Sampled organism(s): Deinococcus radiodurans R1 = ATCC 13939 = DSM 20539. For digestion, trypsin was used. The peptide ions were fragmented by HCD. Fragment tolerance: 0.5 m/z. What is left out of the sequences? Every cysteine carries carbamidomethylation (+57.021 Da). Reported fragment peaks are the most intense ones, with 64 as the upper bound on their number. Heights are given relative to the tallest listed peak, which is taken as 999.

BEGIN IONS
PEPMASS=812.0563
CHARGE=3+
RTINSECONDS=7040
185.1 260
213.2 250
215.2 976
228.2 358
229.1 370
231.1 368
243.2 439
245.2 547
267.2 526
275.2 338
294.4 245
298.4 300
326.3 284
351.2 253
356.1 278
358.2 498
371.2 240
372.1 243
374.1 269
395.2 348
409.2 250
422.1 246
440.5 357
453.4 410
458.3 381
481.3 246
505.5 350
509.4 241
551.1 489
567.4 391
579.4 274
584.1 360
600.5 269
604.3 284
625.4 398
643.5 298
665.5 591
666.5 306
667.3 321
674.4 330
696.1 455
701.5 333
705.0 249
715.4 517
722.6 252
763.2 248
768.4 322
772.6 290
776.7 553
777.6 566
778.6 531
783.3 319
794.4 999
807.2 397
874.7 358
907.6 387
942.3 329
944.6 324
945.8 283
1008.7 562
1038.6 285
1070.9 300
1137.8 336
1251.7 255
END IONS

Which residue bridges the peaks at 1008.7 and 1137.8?
The two peaks differ by 129.1; this matches glutamate (E), residue mass 129.0.

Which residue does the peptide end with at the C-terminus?
Lysine, K.

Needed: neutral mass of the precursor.
The expression (m/z − 1.00728) × 3 evaluates to 2433.147 Da.

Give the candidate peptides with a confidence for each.
ELLDELNLDELETELNEQM(ox)K, 99%

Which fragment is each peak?
ion	m/z
y2	294.4
y5	665.5
y7	907.6
y8	1008.7
y9	1137.8
b2	243.2
b5	600.5
b9-NH3	1038.6
b10-H2O++	584.1
b12-H2O++	705.0
a2	215.2
y5 iso1	666.5